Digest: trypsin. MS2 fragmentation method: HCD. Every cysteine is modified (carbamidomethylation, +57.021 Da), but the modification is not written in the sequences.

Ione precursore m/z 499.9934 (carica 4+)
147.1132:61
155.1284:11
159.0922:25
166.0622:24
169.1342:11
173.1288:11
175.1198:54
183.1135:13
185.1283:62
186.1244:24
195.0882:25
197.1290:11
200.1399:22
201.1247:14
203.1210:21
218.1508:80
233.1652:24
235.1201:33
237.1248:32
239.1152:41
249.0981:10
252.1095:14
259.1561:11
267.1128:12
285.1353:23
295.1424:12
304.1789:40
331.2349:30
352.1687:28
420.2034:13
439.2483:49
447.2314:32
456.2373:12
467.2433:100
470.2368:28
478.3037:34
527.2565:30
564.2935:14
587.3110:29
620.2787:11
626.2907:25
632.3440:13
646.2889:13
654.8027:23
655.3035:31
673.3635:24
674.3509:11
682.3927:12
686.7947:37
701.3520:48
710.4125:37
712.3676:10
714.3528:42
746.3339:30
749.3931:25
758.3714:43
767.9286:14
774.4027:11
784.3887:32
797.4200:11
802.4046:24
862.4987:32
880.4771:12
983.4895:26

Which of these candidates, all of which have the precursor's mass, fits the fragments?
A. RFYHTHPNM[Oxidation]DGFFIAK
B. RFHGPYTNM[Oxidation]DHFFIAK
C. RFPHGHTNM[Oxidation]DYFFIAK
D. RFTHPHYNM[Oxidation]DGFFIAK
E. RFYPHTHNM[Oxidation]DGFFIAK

(E)
Number of matched b and y ions: 11 for A, 7 for B, 6 for C, 10 for D and 14 for E.

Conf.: 99%
Peaks accounted for: 147.1132 [y(1)]; 218.1508 [y(2)]; 331.2349 [y(3)]; 478.3037 [y(4)]; 682.3927 [y(6)]; 797.4200 [y(7)]; 304.1789 [b(2)]; 467.2433 [b(3)]; 564.2935 [b(4)]; 701.3520 [b(5)]; 802.4046 [b(6)]; 470.2368 [b(7)++]; 527.2565 [b(8)++]; 686.7947 [b(11)++]; 200.1399 [y(2)-H2O]; 201.1247 [y(2)-NH3]; 784.3887 [b(6)-H2O]; 439.2483 [a(3)]; 673.3635 [a(5)]; 774.4027 [a(6)]; 352.1687 [int GFF]